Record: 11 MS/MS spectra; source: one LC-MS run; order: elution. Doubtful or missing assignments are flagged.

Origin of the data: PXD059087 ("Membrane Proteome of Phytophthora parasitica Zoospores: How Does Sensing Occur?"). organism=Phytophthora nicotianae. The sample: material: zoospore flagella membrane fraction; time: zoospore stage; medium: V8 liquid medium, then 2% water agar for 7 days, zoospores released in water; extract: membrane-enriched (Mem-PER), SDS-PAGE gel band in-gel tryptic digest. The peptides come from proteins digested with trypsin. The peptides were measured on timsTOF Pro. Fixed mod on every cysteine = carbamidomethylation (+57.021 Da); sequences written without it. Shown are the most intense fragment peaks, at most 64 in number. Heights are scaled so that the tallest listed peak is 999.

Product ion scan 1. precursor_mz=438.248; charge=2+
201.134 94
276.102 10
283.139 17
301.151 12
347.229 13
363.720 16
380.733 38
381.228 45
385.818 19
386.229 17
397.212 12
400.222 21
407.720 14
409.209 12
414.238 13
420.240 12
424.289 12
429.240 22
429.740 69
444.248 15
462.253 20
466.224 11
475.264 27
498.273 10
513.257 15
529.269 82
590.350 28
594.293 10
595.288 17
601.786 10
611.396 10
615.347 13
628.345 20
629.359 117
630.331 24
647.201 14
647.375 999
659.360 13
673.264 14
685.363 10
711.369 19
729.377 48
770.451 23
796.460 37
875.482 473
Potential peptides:
1) DIGKDVTK (fairly confident)
Ions assigned:
201.134 94 ?
276.102 10 ?
283.139 17 ?
301.151 12 int(GKD)
347.229 13 y3
363.720 16 ?
380.733 38 y7 2+
381.228 45 ?
385.818 19 ?
386.229 17 ?
397.212 12 b4-NH3
400.222 21 int(GKDV)
407.720 14 ?
409.209 12 ?
414.238 13 b4
420.240 12 ?
424.289 12 ?
429.240 22 prec-H2O 2+
429.740 69 prec-NH3 2+
444.248 15 y4-H2O
462.253 20 y4
466.224 11 ?
475.264 27 ?
498.273 10 ?
513.257 15 ?
529.269 82 b5
590.350 28 y5
594.293 10 ?
595.288 17 ?
601.786 10 ?
611.396 10 ?
615.347 13 ?
628.345 20 ?
629.359 117 y6-H2O
630.331 24 ?
647.201 14 ?
647.375 999 y6
659.360 13 ?
673.264 14 ?
685.363 10 ?
711.369 19 b7-H2O
729.377 48 b7
770.451 23 ?
796.460 37 ?
875.482 473 prec

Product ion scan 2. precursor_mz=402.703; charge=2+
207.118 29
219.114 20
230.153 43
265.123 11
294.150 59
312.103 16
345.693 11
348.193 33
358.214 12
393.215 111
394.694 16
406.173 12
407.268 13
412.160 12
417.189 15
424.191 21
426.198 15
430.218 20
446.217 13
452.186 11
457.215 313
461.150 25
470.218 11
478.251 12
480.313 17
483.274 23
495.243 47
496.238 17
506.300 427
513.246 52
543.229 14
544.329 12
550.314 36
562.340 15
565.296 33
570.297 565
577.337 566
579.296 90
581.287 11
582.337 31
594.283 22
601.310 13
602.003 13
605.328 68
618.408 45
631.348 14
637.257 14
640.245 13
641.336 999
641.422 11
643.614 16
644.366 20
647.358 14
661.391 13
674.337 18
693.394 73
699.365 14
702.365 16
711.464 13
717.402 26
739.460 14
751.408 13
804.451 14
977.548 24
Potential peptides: no reliable match

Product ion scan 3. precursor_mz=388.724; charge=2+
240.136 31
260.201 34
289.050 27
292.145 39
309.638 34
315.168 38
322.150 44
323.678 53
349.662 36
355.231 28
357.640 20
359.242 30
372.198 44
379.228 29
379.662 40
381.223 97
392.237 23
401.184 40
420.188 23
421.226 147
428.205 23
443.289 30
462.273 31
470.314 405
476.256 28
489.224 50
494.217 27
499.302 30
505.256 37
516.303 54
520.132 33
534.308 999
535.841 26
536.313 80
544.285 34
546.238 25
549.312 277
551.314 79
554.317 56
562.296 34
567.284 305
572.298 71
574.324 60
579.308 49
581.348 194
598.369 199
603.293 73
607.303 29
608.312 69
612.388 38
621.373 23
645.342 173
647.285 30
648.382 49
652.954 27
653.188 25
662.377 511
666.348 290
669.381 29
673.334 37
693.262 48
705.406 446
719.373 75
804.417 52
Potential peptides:
1) AGVSAMIK (leaning)
Ions assigned:
240.136 31 ?
260.201 34 y2
289.050 27 ?
292.145 39 ?
309.638 34 ?
315.168 38 b4
322.150 44 ?
323.678 53 ?
349.662 36 ?
355.231 28 ?
357.640 20 ?
359.242 30 ?
372.198 44 ?
379.228 29 ?
379.662 40 ?
381.223 97 ?
392.237 23 ?
401.184 40 ?
420.188 23 ?
421.226 147 ?
428.205 23 ?
443.289 30 ?
462.273 31 y4
470.314 405 ?
476.256 28 ?
489.224 50 ?
494.217 27 ?
499.302 30 ?
505.256 37 ?
516.303 54 ?
520.132 33 ?
534.308 999 ?
535.841 26 ?
536.313 80 ?
544.285 34 ?
546.238 25 ?
549.312 277 y5
551.314 79 ?
554.317 56 ?
562.296 34 ?
567.284 305 ?
572.298 71 ?
574.324 60 ?
579.308 49 ?
581.348 194 ?
598.369 199 ?
603.293 73 ?
607.303 29 ?
608.312 69 ?
612.388 38 ?
621.373 23 ?
645.342 173 ?
647.285 30 ?
648.382 49 y6
652.954 27 ?
653.188 25 ?
662.377 511 ?
666.348 290 ?
669.381 29 ?
673.334 37 ?
693.262 48 ?
705.406 446 y7
719.373 75 ?
804.417 52 ?

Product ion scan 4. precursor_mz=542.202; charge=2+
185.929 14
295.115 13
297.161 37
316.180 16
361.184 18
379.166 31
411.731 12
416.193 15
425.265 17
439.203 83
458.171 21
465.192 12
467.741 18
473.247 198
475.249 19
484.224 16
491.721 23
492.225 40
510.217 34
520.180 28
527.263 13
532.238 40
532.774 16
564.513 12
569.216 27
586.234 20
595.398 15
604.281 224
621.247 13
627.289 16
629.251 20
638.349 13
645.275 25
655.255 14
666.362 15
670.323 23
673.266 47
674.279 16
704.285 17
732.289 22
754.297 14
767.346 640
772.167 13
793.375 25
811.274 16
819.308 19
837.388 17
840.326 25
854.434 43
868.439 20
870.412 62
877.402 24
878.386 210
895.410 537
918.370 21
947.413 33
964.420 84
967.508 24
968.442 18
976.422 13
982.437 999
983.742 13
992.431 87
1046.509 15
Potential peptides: unknown

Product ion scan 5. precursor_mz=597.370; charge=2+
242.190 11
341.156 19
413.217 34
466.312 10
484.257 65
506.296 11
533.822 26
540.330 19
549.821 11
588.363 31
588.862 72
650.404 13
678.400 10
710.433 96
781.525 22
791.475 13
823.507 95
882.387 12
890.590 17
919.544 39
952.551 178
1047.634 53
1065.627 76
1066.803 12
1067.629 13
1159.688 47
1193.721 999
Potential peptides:
1) KLELLIAHEK (confident)
Ions assigned:
242.190 11 b2
341.156 19 ?
413.217 34 y3
466.312 10 b4-H2O
484.257 65 y4
506.296 11 ?
533.822 26 ?
540.330 19 ?
549.821 11 ?
588.363 31 prec-H2O 2+
588.862 72 prec-NH3 2+
650.404 13 ?
678.400 10 ?
710.433 96 y6
781.525 22 b7
791.475 13 ?
823.507 95 y7
882.387 12 ?
890.590 17 ?
919.544 39 ?
952.551 178 y8
1047.634 53 b9
1065.627 76 y9
1066.803 12 ?
1067.629 13 ?
1159.688 47 ?
1193.721 999 ?

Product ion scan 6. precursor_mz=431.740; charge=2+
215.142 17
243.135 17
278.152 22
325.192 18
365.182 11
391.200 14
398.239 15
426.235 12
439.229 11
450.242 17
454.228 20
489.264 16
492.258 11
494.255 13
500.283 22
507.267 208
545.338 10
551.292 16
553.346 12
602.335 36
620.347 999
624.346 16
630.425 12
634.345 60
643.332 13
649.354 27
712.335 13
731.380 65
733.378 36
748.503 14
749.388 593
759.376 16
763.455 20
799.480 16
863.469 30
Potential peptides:
1) LELGTAMK (fairly confident)
Ions assigned:
215.142 17 a2
243.135 17 b2
278.152 22 y2
325.192 18 ?
365.182 11 ?
391.200 14 ?
398.239 15 ?
426.235 12 ?
439.229 11 ?
450.242 17 y4
454.228 20 ?
489.264 16 ?
492.258 11 ?
494.255 13 ?
500.283 22 ?
507.267 208 y5
545.338 10 ?
551.292 16 ?
553.346 12 ?
602.335 36 y6-H2O
620.347 999 y6
624.346 16 ?
630.425 12 ?
634.345 60 ?
643.332 13 ?
649.354 27 ?
712.335 13 ?
731.380 65 y7-H2O
733.378 36 ?
748.503 14 ?
749.388 593 y7
759.376 16 ?
763.455 20 ?
799.480 16 ?
863.469 30 ?

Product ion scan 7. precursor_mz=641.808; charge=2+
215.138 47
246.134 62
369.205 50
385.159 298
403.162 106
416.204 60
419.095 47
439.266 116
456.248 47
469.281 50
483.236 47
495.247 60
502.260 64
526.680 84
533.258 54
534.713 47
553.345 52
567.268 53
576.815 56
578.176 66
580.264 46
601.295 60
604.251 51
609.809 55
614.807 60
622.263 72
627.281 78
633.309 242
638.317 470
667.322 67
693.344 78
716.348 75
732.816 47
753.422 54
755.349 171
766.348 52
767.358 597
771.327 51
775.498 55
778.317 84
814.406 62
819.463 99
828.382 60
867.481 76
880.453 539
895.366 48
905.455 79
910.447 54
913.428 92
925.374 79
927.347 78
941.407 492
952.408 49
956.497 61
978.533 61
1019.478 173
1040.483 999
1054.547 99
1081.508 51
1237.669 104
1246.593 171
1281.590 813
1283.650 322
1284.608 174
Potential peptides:
1) ELCLEAQYEK (fairly confident)
Ions assigned:
215.138 47 a2
246.134 62 ?
369.205 50 ?
385.159 298 b3-H2O
403.162 106 b3
416.204 60 ?
419.095 47 ?
439.266 116 ?
456.248 47 ?
469.281 50 ?
483.236 47 ?
495.247 60 ?
502.260 64 ?
526.680 84 ?
533.258 54 ?
534.713 47 ?
553.345 52 ?
567.268 53 y4
576.815 56 ?
578.176 66 ?
580.264 46 ?
601.295 60 ?
604.251 51 ?
609.809 55 ?
614.807 60 ?
622.263 72 ?
627.281 78 b5-H2O
633.309 242 ?
638.317 470 y5
667.322 67 ?
693.344 78 ?
716.348 75 ?
732.816 47 ?
753.422 54 ?
755.349 171 ?
766.348 52 ?
767.358 597 y6
771.327 51 ?
775.498 55 ?
778.317 84 ?
814.406 62 ?
819.463 99 ?
828.382 60 ?
867.481 76 ?
880.453 539 y7
895.366 48 ?
905.455 79 ?
910.447 54 ?
913.428 92 ?
925.374 79 ?
927.347 78 ?
941.407 492 ?
952.408 49 ?
956.497 61 ?
978.533 61 ?
1019.478 173 ?
1040.483 999 y8
1054.547 99 ?
1081.508 51 ?
1237.669 104 ?
1246.593 171 ?
1281.590 813 ?
1283.650 322 ?
1284.608 174 ?

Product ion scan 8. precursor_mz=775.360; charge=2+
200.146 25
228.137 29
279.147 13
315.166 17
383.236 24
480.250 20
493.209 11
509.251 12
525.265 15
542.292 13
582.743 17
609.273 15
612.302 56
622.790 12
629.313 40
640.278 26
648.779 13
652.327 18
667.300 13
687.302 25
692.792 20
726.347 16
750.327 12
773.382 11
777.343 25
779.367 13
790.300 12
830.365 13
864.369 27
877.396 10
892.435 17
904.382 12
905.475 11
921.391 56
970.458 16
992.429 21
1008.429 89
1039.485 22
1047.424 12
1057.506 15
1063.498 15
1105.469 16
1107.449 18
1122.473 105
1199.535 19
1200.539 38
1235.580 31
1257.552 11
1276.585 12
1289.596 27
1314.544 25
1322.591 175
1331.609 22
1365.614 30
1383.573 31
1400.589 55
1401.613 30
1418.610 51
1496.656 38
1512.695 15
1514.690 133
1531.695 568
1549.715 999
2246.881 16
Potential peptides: unidentified

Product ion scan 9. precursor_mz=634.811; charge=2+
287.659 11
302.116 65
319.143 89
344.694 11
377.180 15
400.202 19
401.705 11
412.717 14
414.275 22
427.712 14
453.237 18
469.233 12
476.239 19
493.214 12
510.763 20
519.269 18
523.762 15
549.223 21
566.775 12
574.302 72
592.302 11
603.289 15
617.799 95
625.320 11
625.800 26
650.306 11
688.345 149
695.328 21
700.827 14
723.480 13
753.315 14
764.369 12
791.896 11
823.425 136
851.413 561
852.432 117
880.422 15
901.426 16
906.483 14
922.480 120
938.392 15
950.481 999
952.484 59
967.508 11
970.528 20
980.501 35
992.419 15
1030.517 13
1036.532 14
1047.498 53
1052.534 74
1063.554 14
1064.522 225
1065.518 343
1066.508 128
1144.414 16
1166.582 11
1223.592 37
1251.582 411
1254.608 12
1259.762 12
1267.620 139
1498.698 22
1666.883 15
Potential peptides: no reliable match

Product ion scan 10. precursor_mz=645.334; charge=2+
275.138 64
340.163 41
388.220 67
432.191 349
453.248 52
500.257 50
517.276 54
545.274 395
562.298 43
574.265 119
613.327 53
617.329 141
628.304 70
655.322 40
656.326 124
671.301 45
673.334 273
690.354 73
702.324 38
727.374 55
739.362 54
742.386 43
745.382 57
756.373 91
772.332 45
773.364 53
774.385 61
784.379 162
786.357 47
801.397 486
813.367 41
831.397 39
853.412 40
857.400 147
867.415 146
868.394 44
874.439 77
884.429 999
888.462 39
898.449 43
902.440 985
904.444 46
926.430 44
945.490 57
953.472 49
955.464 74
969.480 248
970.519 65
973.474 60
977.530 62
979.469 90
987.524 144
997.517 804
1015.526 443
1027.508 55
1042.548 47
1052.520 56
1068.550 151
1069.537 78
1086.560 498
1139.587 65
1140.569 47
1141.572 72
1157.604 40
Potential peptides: no peptide assigned

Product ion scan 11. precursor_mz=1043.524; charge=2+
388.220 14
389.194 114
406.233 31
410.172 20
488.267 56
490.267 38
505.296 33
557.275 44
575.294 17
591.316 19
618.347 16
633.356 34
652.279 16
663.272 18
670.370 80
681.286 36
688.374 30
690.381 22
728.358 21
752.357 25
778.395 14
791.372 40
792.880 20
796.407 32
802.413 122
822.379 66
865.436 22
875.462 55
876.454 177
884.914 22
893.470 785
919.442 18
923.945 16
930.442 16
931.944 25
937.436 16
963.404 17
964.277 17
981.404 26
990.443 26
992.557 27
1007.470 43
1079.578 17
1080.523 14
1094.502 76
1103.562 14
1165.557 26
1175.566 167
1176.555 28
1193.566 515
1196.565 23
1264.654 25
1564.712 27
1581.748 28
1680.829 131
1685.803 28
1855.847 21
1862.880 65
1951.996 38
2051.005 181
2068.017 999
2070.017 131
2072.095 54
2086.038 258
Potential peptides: no confident match